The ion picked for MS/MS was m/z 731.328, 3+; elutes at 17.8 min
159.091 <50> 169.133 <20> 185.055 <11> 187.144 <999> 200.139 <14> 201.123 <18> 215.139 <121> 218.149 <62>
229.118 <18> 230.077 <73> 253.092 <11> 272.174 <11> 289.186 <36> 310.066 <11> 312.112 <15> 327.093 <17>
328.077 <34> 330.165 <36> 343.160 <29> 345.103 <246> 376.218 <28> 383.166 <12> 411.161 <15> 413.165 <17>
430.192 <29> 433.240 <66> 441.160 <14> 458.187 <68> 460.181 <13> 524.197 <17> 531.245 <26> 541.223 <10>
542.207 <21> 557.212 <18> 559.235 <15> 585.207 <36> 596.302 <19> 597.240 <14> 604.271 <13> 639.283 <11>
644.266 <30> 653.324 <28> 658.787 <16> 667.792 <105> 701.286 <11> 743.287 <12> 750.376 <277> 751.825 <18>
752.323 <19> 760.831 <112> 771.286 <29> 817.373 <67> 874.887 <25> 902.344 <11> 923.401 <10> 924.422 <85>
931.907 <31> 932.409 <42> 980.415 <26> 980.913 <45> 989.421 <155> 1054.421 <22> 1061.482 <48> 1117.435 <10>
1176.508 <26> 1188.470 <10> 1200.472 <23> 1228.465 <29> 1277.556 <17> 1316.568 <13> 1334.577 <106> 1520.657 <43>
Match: TIDNDLWGTDHC[Propionamide]PGYGSAAK (confidence 0.90)
Formula: C94H138N26O33S | Monoisotopic mass: 2190.9640 Da | Intensity explained: 88% | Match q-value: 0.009 | Organism: Acetivibrio thermocellus | Measured neutral mass: 2190.962 Da | Order not fixed by the main ion series: T1-I2, A19-K20
Interpreted peaks: W immonium 159.09, a2 187.14, y2-H2O 200.14, y2-NH3 201.12, b2 215.14, y2 218.15, int(ID) 229.12, int(DN) 230.08, int(DH) 253.09, y3 289.19, int(HC[Propionamide]) 312.11, b3 330.17, int(IDN) 343.16, int(DND) 345.10, y4 376.22, int(GTDH) 411.16, y5 433.24, int(IDND) 458.19, int(WGTD) 460.18, y10++ 531.25, b5-H2O 541.22, b5-NH3 542.21, b5 559.24, y6 596.30, y12++ 639.28, y7 653.32, y13-H2O++ 658.79, y13++ 667.79, y8 750.38, y14-H2O++ 751.83, y14-NH3++ 752.32, y14++ 760.83, y15++ 817.37, y16++ 874.89, y17-NH3++ 923.40, y9 924.42, y17++ 931.91, y17++ isotope 932.41, y18-H2O++ 980.42, y18-NH3++ 980.91, y18++ 989.42, y10 1061.48, y11 1176.51, y12 1277.56, y13-H2O 1316.57, y13 1334.58, y14 1520.66

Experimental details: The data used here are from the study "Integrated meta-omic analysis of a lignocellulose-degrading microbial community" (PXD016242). Conditions of this sample: organism: SEM1b microbial consortium (Ruminiclostridium thermocellum, Coprothermobacter proteolyticus, Methanothermobacter thermautotrophicus and others); material: cells from culture; medium: spruce cellulose medium; time: 18 h. Proteolytic enzyme: trypsin. Note that the data were acquired on Q Exactive with HCD fragmentation.